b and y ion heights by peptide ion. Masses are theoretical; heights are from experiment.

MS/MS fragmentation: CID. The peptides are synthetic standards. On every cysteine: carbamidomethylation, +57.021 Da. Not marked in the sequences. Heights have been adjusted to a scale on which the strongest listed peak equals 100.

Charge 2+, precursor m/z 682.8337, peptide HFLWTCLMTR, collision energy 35
276.167|3 = y_2
285.135|34 = b_2
343.176|1 = b_5++
391.188|2 = y_6++
398.219|9 = b_3
407.207|4 = y_3
423.192|3 = b_6++
479.734|2 = b_7++
484.228|3 = y_7++
520.291|3 = y_4
545.254|4 = b_8++
584.298|10 = b_4
614.304|4 = y_9++
685.346|1 = b_5
781.370|20 = y_6
845.376|3 = b_6
958.460|7 = b_7
967.449|54 = y_7
1080.533|100 = y_8
1089.501|3 = b_8
1190.549|5 = b_9
1227.601|23 = y_9

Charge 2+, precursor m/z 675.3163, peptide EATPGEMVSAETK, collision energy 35
201.087|1 = b_2
248.160|4 = y_2
302.135|10 = b_3
377.203|3 = y_3
383.194|1 = y_7++
399.187|1 = b_4
447.715|1 = y_8++
448.240|5 = y_4
456.209|1 = b_5
476.226|1 = y_9++
524.753|100 = y_10++
535.272|22 = y_5
575.276|34 = y_11++
585.251|3 = b_6
610.795|2 = y_12++
634.341|13 = y_6
716.292|2 = b_7
765.381|27 = y_7
815.360|3 = b_8
894.424|4 = y_8
902.392|2 = b_9
951.445|5 = y_9
973.430|1 = b_10
1048.498|75 = y_10
1102.472|3 = b_11
1149.546|5 = y_11
1203.520|1 = b_12

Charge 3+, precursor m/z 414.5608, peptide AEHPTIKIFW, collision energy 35
201.087|10 = b_2
205.097|39 = y_1
218.103|1 = b_4++
297.176|1 = y_4++
325.169|3 = b_6++
338.146|19 = b_3
352.166|9 = y_2
353.718|4 = y_5++
389.216|8 = b_7++
435.199|3 = b_4
445.758|8 = b_8++
452.768|44 = y_7++
465.250|6 = y_3
519.293|100 = b_9++
521.298|27 = y_8++
536.246|7 = b_5
585.819|26 = y_9++
593.345|19 = y_4
649.330|9 = b_6
706.429|5 = y_5
777.425|2 = b_7
807.476|1 = y_6
890.509|1 = b_8
904.529|3 = y_7

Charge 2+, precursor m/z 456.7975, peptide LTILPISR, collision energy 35
175.119|1 = y_1
215.139|28 = b_2
236.648|3 = y_4++
262.151|1 = y_2
328.223|12 = b_3
349.732|8 = y_6++
375.235|1 = y_3
400.255|4 = y_7++
441.307|51 = b_4
472.288|100 = y_4
538.360|1 = b_5
585.372|42 = y_5
651.444|1 = b_6
698.456|82 = y_6
738.476|1 = b_7
799.504|4 = y_7

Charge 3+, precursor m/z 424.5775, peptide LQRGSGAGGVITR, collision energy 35
175.119|3 = y_1
195.129|3 = y_3++
199.629|1 = b_3++
228.140|1 = b_4++
242.150|3 = b_2
244.663|8 = y_4++
271.656|2 = b_5++
273.174|2 = y_5++
276.167|18 = y_2
300.167|1 = b_6++
301.685|7 = y_6++
335.685|7 = b_7++
337.203|2 = y_7++
364.196|5 = b_8++
389.251|100 = y_3
392.707|10 = b_9++
398.251|2 = b_3
409.230|1 = y_9++
437.741|1 = y_10++
442.241|19 = b_10++
455.272|1 = b_4
488.319|14 = y_4
498.783|4 = b_11++
515.791|12 = y_11++
542.305|4 = b_5
545.341|16 = y_5
549.307|2 = b_12++
579.821|7 = y_12++
599.326|4 = b_6
602.362|28 = y_6
670.363|15 = b_7
673.399|1 = y_7
727.385|6 = b_8
730.421|1 = y_8
784.406|12 = b_9
817.453|1 = y_9
874.474|1 = y_10
883.474|4 = b_10